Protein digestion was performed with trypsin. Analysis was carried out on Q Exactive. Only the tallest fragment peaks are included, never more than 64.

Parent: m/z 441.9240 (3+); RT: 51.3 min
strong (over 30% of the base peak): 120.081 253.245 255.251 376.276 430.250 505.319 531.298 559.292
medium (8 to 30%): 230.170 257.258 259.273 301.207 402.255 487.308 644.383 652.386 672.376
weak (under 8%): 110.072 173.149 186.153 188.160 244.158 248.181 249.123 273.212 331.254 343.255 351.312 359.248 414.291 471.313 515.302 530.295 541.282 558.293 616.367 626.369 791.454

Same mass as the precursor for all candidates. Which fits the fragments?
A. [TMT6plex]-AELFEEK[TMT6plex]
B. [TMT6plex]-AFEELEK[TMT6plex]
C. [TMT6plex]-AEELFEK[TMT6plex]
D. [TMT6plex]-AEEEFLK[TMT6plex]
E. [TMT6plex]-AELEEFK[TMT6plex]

Select C ([TMT6plex]-AEELFEK[TMT6plex]). Ion types: b and y; matched: 4 for A, 3 for B, 7 for C, 4 for D and 5 for E.

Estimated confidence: very strong, 99%
Fragment ions:
559.29	b(3)
120.08	immonium F
430.25	b(2)
505.32	y(2)
531.30	a(3)
376.28	y(1)
230.17	tag ion
672.38	b(4)
402.26	a(2)
301.21	b(1)
487.31	y(2)-H2O
652.39	y(3)
644.38	a(4)
273.21	a(1)
541.28	b(3)-H2O
244.16	y(2)-H2O(2+)
359.25	y(1)-NH3